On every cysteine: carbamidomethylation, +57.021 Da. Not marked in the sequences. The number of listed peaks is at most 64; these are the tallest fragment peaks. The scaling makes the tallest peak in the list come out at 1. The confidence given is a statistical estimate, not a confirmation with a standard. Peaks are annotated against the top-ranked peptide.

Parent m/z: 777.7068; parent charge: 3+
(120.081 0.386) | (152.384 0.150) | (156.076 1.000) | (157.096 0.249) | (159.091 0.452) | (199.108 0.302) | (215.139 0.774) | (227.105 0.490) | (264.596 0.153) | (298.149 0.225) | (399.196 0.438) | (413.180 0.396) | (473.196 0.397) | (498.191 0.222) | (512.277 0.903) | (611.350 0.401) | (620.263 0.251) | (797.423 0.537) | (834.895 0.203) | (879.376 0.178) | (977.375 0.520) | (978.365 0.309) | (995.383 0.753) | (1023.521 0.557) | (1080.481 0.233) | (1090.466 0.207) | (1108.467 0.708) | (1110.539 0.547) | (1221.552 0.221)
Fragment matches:
| m/z | ion |
|---|---|
| 156.076 | y1+ +H |
| 298.149 | y3+ +AA |
| 399.196 | y4+ +T |
| 512.277 | y5+ +L |
| 611.350 | y6+ +V |
| 797.423 | y7+ +W |
| 1023.521 | y9+ +PE |
| 1110.539 | y10+ +S |
| 473.196 | b4+ |
| 620.263 | b5+ +F |
| 995.383 | b9+ |
| 498.191 | b9++ |
| 1108.467 | b10+ +L |
| 1221.552 | b11+ +I |
| 977.375 | b9-H2O+ |
| 1090.466 | b10-H2O+ |
| 215.139 | int(TL) |
| 413.180 | int(PEW) |
| 120.081 | Imm-F |
| 159.091 | Imm-W |
Ranking: {"FGMHFCGGTLISPEWVLTAAH": "99%"}
Mods: only the fixed ones
Elemental formula: C107H155N27O28S2
Monoisotopic mass: 2330.0976 Da
Precursor error: +0.4 ppm
Share of listed intensity explained: 81%
Backbone bonds with an ion: 12 of 20
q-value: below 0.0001
Organism: Homo sapiens
Observed mass: 2330.099 Da
Cleavage: one end was not made by the enzyme

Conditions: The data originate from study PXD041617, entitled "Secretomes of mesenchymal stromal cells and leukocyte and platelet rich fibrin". The sample originates from Homo sapiens. Sample details: material: L-PRF conditioned medium; extract: conditioned medium, 3 kDa ultrafiltration. Enzyme: trypsin. MS/MS on LTQ Orbitrap Elite, fragmentation by HCD.